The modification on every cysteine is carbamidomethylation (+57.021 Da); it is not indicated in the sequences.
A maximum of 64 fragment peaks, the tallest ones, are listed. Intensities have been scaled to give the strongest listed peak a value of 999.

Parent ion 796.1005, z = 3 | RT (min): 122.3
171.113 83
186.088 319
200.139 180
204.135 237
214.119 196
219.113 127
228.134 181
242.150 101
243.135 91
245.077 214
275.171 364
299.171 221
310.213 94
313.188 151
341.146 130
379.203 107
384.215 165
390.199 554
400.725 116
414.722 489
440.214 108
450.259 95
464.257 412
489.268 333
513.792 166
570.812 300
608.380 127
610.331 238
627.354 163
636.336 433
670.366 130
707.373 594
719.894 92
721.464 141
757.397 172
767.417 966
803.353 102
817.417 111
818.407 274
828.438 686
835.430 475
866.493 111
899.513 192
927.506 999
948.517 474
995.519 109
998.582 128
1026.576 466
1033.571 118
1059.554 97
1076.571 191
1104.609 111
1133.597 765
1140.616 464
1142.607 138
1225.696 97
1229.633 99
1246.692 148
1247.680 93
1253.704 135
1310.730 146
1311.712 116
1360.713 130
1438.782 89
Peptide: PNRLEFAVVNLGQLQAFVDAGK
Confidence: fairly confident
Elemental formula: C108H172N30O31
Monoisotopic mass: 2385.2805 Da
Mass error: -0.3 ppm
Bonds covered: 16 of 21
Neutral mass: 2385.280 Da
Fragment assignments:
171.113,internal AV
186.088,internal GQ
200.139,internal NL-28
204.135,y2
214.119,internal VN
219.113,internal FA
228.134,internal NL
242.150,internal QL
243.135,internal LE
275.171,y3
299.171,internal LGQ
313.188,internal VVN
379.203,b6^2
390.199,y4
414.722,b7^2
464.257,b8^2
489.268,y5
513.792,b9^2
570.812,b10^2
610.331,b5
627.354,b11^2
636.336,y6
707.373,y7
719.894,b13^2
757.397,b6
817.417,y8-18
818.407,y8-17
828.438,b7
835.430,y8
899.513,a8
927.506,b8
948.517,y9
998.582,a9
1026.576,b9
1059.554,y10-17
1076.571,y10
1133.597,y11
1140.616,b10
1246.692,y12
1253.704,b11
1310.730,b12
1360.713,y13
1438.782,b13

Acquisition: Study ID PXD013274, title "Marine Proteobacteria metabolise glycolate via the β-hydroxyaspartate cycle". Organism of origin: Paracoccus denitrificans PD1222. The sample: strain: PD1222; material: cells; time: mid-exponential phase; extract: SDS lysate, tryptic peptides (SP3). Proteins were digested with trypsin. Source instrument: Q Exactive.